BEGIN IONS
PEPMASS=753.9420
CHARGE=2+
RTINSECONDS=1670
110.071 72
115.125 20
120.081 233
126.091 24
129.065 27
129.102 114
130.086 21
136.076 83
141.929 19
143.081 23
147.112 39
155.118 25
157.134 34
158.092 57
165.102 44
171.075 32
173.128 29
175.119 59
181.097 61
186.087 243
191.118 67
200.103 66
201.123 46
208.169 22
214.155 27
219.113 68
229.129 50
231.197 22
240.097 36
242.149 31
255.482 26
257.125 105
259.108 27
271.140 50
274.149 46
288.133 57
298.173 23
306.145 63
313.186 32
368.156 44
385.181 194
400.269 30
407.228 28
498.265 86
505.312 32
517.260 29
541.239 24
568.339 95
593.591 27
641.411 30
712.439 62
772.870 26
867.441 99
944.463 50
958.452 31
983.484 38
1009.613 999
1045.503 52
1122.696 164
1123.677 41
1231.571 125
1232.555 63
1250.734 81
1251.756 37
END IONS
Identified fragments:
ion	m/z
y1	175.12
y3	400.27
y5	641.41
y6	712.44
y9	1009.61
y9 2+	505.31
y10	1122.70
y11	1250.73
b2	186.09
b3	257.13
b4	385.18
b5	498.27
b3-NH3	240.10
b4-NH3	368.16
a2	158.09
a3	229.13
AA internal	143.08
SI-CO internal	173.13
AQ internal	200.10
SI internal	201.12
QL-CO internal	214.16
QL internal	242.15
AAQ internal	271.14
AQL internal	313.19
Best candidate: NAAQLPSIAIQKPR (0.99)
Mods: none | Chemical formula: C66H115N21O19 | Calculated mass: 1505.8678 Da | Precursor error: +1.1 ppm | Matched intensity: 56% | Measured neutral mass: 1505.869 Da | Order not shown by the fragments: N1-A2, P6-I8, I10-Q11, K12-P13

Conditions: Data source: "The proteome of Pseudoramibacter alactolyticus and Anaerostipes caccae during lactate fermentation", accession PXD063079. The study's record names Anaerostipes caccae and Pseudoramibacter alactolyticus. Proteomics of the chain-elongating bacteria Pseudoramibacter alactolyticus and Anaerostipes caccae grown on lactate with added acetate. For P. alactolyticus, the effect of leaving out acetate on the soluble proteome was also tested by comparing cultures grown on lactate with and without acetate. The sample: material: cells; time: mid-exponential phase. Digested with trypsin. Data were collected with HCD fragmentation on Q Exactive.